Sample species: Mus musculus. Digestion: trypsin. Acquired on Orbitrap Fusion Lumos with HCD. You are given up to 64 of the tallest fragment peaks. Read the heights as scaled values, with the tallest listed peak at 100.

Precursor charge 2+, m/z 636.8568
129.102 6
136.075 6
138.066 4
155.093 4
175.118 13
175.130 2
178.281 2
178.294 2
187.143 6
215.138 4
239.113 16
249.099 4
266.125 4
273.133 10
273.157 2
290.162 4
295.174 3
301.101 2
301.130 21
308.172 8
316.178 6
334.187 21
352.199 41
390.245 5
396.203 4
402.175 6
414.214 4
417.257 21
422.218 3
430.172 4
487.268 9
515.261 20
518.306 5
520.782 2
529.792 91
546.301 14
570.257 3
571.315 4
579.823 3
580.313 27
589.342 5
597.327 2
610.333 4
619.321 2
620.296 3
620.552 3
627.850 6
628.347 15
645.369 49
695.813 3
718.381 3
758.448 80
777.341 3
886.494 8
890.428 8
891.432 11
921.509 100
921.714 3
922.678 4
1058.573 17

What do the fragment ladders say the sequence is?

With a charge of 2+, the precursor at m/z 636.8568 amounts to 1271.699 Da as a neutral molecule.

y series, reading in from the C-terminus, initial value water plus a proton (19.018):
y1 175.118: +156.100 = R
y 417.257: +242.139 = a gap consistent with E + L/I, or K + N
y 546.301: +129.044 = E
y 645.369: +99.068 = V
y 758.448: +113.079 = L/I
y 921.509: +163.061 = Y
y 1058.573: +137.064 = H
Remaining mass between the last y ion and MH+: 214.13 = a gap consistent with L/I + T

Stepping through the b ions from the N-terminus, beginning from a proton (1.007):
b2 215.138: +214.131 = a gap consistent with L/I + T
b3 352.199: +137.061 = H
b4 515.261: +163.062 = Y
b5 628.347: +113.086 = L/I

From these steps alone: {214.131}HYLVE{242.139}R. I and L are not distinguished.

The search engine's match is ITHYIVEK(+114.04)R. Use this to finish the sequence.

Gap 214.131 -> IT (214.132)
Gap 242.139 -> K(+114.04) (242.138)
Peptide mass: 1271.699 Da (calculated).

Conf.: 99%
Peak identities: immonium Y = 136.075, y1 = 175.118, a2 = 187.143, b2 = 215.138, internal-TH = 239.113, internal-HY-CO = 273.133, internal-HY = 301.130, b3-H2O = 334.187, b3 = 352.199, internal-THY = 402.175, internal-HYI = 414.214, y2 = 417.257, a4 = 487.268, b4 = 515.261, y7-H2O 2+ = 520.782, y7 2+ = 529.792, y3 = 546.301, y8-H2O 2+ = 571.315, y8 2+ = 580.313, b5-H2O = 610.333, prec-H2O 2+ = 627.850, b5 = 628.347, y4 = 645.369, y5 = 758.448, y6 = 921.509, y7 = 1058.573
Likely also present: HQGVM(+15.99)VGM(+15.99)GQKDSYVGDEAQSKR (4+, m/z 635.55): b2 = 266.125, y3 = 390.245, y4 = 518.306, y5 = 589.342, y6 = 718.381, y8 = 890.428